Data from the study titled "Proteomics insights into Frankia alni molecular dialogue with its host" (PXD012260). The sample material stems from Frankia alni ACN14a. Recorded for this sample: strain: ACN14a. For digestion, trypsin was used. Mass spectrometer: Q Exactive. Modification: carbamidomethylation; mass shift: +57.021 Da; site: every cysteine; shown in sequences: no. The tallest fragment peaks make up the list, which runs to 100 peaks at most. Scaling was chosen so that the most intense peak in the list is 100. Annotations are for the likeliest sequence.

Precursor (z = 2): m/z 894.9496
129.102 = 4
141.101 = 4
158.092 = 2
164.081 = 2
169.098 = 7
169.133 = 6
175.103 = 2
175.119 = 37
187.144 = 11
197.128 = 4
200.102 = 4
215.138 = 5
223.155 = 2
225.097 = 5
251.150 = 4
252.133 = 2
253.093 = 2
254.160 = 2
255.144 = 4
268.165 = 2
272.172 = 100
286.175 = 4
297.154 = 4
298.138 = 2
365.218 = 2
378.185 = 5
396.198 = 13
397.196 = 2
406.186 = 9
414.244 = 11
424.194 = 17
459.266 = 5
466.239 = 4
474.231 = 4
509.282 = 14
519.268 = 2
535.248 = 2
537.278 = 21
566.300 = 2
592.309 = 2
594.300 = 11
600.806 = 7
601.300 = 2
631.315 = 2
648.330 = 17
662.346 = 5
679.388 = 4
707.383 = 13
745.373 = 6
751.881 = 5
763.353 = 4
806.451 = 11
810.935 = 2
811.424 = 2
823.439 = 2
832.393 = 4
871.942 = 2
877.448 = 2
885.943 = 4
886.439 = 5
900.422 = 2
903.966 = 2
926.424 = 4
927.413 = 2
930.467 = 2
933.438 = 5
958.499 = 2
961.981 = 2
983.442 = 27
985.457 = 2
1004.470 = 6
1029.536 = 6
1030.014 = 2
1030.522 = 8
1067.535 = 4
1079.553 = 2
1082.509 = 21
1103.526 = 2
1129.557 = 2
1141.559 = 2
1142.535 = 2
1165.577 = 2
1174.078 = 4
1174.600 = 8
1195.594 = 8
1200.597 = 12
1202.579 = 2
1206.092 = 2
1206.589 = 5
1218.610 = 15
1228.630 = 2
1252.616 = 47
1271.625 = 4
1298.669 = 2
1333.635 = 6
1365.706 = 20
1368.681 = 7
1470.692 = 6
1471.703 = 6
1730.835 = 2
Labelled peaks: y12 at 1252.616, y1 at 175.119, y9 at 983.442, y10 at 1082.509, b6 at 537.278, y13 at 1365.706, b5 at 424.194, y6 at 648.330, a6 at 509.282, b8 at 707.383, a5 at 396.198, b9 at 806.451, b7 at 594.300, b5-H2O at 406.186, y11 at 1195.594, precursor-NH3^2+ at 886.439, internal SH at 225.097, y14^2+ at 751.881, y7 at 763.353, internal HL at 251.150, a8 at 679.388, precursor-H2O^2+ at 885.943, b3 at 200.102, y8 at 926.424, internal HL-CO at 223.155, y5 at 535.248, b12 at 1141.559, y1-NH3 at 158.092, b6-H2O at 519.268, a7 at 566.300
Putative peptide: AGASHLGLVGYDLSASDR (very strong, 99%)
Mods: none; Chemical formula: C76H121N23O27; Calculated mass: 1787.8802 Da; Intensity explained: 48%; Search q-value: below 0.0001; Protein: Leucine-binding protein domain-containing protein (FRAAL5631, Q0RE48); Observed mass: 1787.885 Da; Order not shown by the fragments: A1-A3, S14-D17